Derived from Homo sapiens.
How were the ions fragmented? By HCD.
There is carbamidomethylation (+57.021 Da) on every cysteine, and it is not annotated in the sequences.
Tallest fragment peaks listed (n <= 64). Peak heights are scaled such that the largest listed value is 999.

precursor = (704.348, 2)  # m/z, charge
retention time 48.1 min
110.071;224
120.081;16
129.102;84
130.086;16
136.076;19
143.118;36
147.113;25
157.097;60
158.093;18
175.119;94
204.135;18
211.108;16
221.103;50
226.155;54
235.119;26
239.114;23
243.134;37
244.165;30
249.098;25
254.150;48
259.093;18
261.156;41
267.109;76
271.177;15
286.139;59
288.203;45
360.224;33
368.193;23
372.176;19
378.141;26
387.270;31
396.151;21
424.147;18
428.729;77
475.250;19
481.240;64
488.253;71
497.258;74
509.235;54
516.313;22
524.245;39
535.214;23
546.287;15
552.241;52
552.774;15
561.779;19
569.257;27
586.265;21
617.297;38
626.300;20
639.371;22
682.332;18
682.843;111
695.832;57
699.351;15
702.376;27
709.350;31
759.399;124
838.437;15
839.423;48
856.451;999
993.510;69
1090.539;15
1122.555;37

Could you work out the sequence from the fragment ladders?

Given a precursor m/z of 704.348 and a charge of 2+, the neutral mass equals 1406.681 Da.

y series, C-terminal residue first, counted from water plus a proton (19.018):
y1 175.119: +156.101 = R
y2 288.203: +113.084 = L/I
y3 387.270: +99.067 = V
y4 516.313: +129.043 = E
y? 702.376: +186.063 = a gap that could be W, or A + D, or E + G
y? 759.399: +57.023 = G
y? 856.451: +97.052 = P
y? 993.510: +137.059 = H
y? 1122.555: +129.045 = E
MH+ - last y ion: 285.13 = a gap that could be E + R, or V + W

b series (read from the N-terminus; start 1.007, a proton):
b? 157.097: +156.090 = a gap that could be R, or G + V
b? 286.139: +129.042 = E
b? 552.241: +266.102 = a gap that could be E + H

Combined: [156.090 Da]EEHPG[186.063 Da]EVLR. These steps give only the mass of each gap. Mass does not tell L from I, so L stands for either.

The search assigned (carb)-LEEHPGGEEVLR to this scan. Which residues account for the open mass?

(carb)-L weighs 156.090, for the gap of 156.090.
GE weighs 186.064, for the gap of 186.063.
Total: 1406.679 Da calculated, 1406.681 Da from the precursor.

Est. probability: 99%
Ion assignments:
y1	175.119
y2	288.203
y3	387.270
y4	516.313
y6	702.376
y7	759.399
y8	856.451
y8++	428.729
y9	993.510
y9++	497.258
y10	1122.555
y10++	561.779
y11++	626.300
b1	157.097
b2	286.139
b4	552.241
y1-NH3	158.093
y2-NH3	271.177
y8-H2O	838.437
y8-NH3	839.423
y9-H2O++	488.253
y10-H2O++	552.774
a1	129.102
a4	524.245
p-NH3++	695.832
internal-HP	235.119
internal-EH-CO	239.114
internal-EH-H2O	249.098
internal-EE	259.093
internal-EH	267.109
internal-EEH-H2O	378.141
internal-EEH	396.151
internal-PGGEEV	569.257
immonium H	110.071